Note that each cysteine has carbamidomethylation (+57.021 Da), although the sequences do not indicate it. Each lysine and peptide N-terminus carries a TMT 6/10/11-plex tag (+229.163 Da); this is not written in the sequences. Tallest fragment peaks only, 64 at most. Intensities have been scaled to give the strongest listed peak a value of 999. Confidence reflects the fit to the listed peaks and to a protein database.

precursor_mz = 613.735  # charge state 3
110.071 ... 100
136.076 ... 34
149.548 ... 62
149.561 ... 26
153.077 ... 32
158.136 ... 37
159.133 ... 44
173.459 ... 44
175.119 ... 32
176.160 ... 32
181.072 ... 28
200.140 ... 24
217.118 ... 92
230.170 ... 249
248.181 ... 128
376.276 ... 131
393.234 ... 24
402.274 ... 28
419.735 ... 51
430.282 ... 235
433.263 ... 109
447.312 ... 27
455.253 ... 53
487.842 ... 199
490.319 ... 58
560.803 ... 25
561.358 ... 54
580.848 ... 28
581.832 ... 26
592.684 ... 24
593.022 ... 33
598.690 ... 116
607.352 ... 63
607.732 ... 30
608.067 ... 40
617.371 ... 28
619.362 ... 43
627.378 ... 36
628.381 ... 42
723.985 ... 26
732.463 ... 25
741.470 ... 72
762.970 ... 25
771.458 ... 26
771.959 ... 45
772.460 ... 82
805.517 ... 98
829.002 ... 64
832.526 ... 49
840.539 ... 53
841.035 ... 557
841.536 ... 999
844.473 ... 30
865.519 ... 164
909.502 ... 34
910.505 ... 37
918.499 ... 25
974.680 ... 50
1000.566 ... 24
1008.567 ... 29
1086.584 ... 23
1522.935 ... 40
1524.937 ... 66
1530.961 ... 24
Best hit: YKDQIKK
Est. probability: 75%
Other candidates: something unlisted (25%)
Observed mass: 1838.183 Da
Annotated peaks:
y1 +K	376.28
y4 +QIK	974.68
y4^2+	487.84
y6^2+ +KD	723.99
b1 +Y	393.23
b3 +KD	865.52
b3^2+	433.26
b6^2+ +QIK	732.46
precursor-18^3+	607.73
Imm-Y	136.08
whole tag	230.17
precursor-18^3+ isotope	608.07

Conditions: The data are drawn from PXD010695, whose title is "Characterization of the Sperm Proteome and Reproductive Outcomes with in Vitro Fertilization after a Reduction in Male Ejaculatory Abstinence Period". The material is from Homo sapiens. The digestion used trypsin. Setup: Orbitrap Fusion, HCD.